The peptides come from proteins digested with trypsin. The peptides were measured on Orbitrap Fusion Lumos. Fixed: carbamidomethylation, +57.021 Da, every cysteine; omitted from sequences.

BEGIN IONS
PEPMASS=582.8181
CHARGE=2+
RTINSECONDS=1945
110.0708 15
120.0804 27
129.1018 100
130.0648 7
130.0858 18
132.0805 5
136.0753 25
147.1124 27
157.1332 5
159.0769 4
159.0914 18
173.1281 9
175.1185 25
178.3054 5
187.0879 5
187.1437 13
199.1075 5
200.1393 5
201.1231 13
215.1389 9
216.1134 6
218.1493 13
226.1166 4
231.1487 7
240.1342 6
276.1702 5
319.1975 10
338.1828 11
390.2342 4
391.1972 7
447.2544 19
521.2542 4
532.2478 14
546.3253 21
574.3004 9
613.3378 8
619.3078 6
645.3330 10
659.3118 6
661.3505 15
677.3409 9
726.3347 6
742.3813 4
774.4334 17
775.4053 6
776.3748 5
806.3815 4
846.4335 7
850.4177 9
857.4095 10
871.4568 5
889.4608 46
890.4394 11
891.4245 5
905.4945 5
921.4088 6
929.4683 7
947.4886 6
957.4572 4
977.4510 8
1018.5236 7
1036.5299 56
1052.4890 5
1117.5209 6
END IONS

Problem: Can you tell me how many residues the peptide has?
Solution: Peptide length = 11 residues.

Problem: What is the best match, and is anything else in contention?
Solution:
* KFDLDVGATAK (confident, 99%)

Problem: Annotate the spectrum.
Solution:
| m/z | ion |
|---|---|
| 120.0804 | immonium F |
| 129.1018 | y1-H2O |
| 130.0858 | y1-NH3 |
| 147.1124 | y1 |
| 200.1393 | y2-H2O |
| 201.1231 | y2-NH3 |
| 218.1493 | y2 |
| 276.1702 | b2 |
| 319.1975 | y3 |
| 390.2342 | y4 |
| 391.1972 | b3 |
| 447.2544 | y5 |
| 546.3253 | y6 |
| 574.3004 | precursor-NH3^2 |
| 619.3078 | b5 |
| 661.3505 | y7 |
| 774.4334 | y8 |
| 846.4335 | b8 |
| 871.4568 | y9-H2O |
| 889.4608 | y9 |
| 929.4683 | b9-H2O |
| 947.4886 | b9 |
| 1018.5236 | b10 |
| 1036.5299 | y10 |

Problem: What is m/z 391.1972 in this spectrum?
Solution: m/z 391.1972 is assigned as b3, that is, the first 3 residues (KFD), charge 1+.

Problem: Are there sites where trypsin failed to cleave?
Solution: 1 missed: after K1.